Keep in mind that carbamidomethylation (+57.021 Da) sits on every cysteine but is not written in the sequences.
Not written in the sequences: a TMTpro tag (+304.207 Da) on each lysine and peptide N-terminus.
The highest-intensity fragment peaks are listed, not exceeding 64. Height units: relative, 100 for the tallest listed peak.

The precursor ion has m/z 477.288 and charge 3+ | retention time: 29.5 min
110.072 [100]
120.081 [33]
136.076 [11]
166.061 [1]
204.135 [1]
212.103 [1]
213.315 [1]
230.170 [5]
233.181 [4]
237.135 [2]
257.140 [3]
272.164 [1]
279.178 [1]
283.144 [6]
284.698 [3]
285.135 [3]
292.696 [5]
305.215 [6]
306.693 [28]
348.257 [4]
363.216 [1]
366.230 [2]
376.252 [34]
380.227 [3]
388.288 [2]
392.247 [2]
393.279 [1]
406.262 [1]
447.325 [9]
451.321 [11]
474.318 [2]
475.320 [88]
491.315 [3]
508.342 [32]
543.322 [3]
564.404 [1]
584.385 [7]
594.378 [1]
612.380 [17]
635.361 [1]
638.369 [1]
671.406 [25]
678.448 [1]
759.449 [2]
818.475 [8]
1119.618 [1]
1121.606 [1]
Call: AVHFYGK
Confidence: 99%
Other possibilities: none close
Modifications: only the fixed ones; Explained intensity: 89%; Backbone bonds with an ion: 6 of 6; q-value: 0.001; Protein match: Small glutamine-rich tetratricopeptide repeat-containing protein alpha (SGTA, O43765); Position in protein: 110-116; Organism: Homo sapiens; Precursor neutral mass: 1428.842 Da; Residues the ladder does not order: none
Peaks accounted for: imm H = 110.072, imm F = 120.081, imm Y = 136.076, internal VH = 237.135, internal HF-28 = 257.140, internal HF = 285.135, intact tag = 305.215, b(3)^2 = 306.693, a(1) = 348.257, b(1) = 376.252, b(4)^2 = 380.227, a(2) = 447.325, y(1) = 451.321, b(2) = 475.320, y(2)-17 = 491.315, y(2) = 508.342, a(3) = 584.385, b(3) = 612.380, y(3) = 671.406, b(4) = 759.449, y(4) = 818.475

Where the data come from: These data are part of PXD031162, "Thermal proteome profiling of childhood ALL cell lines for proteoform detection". organism=Homo sapiens. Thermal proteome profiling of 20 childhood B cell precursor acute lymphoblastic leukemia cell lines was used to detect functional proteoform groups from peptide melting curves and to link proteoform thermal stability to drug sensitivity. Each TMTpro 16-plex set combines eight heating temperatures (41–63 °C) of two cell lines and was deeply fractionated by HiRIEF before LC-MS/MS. Cells heated 3 min at 8 temperatures (41–63 °C), freeze-thaw lysis, soluble fraction digested with Lys-C/trypsin, TMTpro 16-plex labeled (two cell lines per set), HiRIEF fractionation (pI 3-10), nanoLC C18 on Q Exactive HF, DDA top5 HCD. Conditions of this sample: material: cells; health: childhood B cell precursor acute lymphoblastic leukemia; extract: soluble protein after heat treatment; fraction: 57. Proteolysis: trypsin. The instrument in this experiment was Q Exactive HF; ions were fragmented by HCD.